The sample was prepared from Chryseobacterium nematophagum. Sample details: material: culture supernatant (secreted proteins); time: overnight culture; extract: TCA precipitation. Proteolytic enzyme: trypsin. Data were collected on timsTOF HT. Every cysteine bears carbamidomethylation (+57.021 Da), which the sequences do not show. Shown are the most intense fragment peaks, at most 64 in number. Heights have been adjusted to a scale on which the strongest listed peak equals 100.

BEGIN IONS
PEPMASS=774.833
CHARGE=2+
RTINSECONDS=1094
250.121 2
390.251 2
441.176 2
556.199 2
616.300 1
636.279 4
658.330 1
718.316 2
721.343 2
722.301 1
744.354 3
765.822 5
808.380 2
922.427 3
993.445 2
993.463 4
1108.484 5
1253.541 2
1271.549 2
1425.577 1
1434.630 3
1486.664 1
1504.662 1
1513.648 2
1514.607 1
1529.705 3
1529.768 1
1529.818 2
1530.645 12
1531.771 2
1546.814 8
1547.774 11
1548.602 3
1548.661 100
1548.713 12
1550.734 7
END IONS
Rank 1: NYYDANSSEDSRK, 99%
Elemental formula: C63H93N19O27
Explained intensity: 64%
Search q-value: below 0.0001
Neutral mass: 1547.651 Da
Peaks accounted for:
ion	m/z
precursor	1548.661
y10	1108.484
precursor-H2O 2+	765.822
y11 2+	636.279
y9	993.463
y12	1434.630
y8	922.427
y11	1271.549
y7	808.380
a2	250.121
y11-H2O	1253.541
y3	390.251
b4	556.199
y6	721.343
b3	441.176
y5-H2O	616.300